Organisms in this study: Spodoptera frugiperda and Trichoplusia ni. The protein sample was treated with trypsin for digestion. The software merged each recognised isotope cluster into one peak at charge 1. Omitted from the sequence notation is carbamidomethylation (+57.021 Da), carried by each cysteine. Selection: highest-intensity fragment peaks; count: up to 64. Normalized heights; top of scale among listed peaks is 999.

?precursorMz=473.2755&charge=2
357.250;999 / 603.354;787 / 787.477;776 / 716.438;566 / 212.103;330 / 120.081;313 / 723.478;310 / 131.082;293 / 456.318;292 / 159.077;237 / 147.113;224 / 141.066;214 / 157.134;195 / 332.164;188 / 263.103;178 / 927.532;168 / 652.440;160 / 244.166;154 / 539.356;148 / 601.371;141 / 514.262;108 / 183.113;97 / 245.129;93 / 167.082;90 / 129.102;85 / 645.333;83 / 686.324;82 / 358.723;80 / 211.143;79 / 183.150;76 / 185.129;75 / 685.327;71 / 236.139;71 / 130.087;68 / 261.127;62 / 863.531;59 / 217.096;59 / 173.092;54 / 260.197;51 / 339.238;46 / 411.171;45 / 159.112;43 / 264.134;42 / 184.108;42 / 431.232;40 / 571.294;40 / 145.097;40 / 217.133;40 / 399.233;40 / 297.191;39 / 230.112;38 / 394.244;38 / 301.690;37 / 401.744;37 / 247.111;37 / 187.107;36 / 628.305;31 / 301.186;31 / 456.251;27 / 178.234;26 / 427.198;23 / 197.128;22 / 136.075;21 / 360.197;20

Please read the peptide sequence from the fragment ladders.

Given a precursor m/z of 473.2755 and a charge of 2+, the neutral mass equals 944.536 Da.

y ladder (C-terminus first), start = water + proton (19.018):
y1 147.113: +128.095 = K
y2 260.197: +113.084 = L/I
y3 357.250: +97.053 = P
y4 456.318: +99.068 = V
y5 603.354: +147.036 = M(+15.99)
y6 716.438: +113.084 = L/I
y7 787.477: +71.039 = A
Gap between the last y ion and the whole peptide (MH+): 158.07 = a mass that would fit A + S, or G + T

Stepping through the b ions from the N-terminus, beginning from a proton (1.007):
b2 159.077: +158.070 = a mass that would fit A + S, or G + T
b3 230.112: +71.035 = A

From these steps alone: [158.070 Da]ALM[Oxidation]VPLK. Mass does not tell L from I, so L stands for either.

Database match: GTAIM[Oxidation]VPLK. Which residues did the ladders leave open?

Gap 158.070 -> GT (158.069)
Its calculated mass is 944.536 Da, and the precursor gives 944.536.

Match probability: 0.99
Matched peaks:
- y3, 357.250
- y5, 603.354
- y7, 787.477
- y6, 716.438
- b3-H2O, 212.103
- y7-CH4SO, 723.478
- a2, 131.082
- y4, 456.318
- b2, 159.077
- y1, 147.113
- b2-H2O, 141.066
- internal AI-CO, 157.134
- internal AIM[Oxidation], 332.164
- y6-CH4SO, 652.440
- y5-CH4SO, 539.356
- y1-H2O, 129.102
- y6^2, 358.723
- internal PL, 211.143
- internal PL-CO, 183.150
- internal AI, 185.129
- y1-NH3, 130.087
- internal IM[Oxidation], 261.127
- internal TA, 173.092
- y2, 260.197
- y3-H2O, 339.238
- internal AIM[Oxidation]V, 431.232
- b6-H2O, 571.294
- internal TA-CO, 145.097
- b3, 230.112
- y7^2, 394.244
- internal M[Oxidation]V, 247.111
- internal VP, 197.128
- internal IM[Oxidation]V, 360.197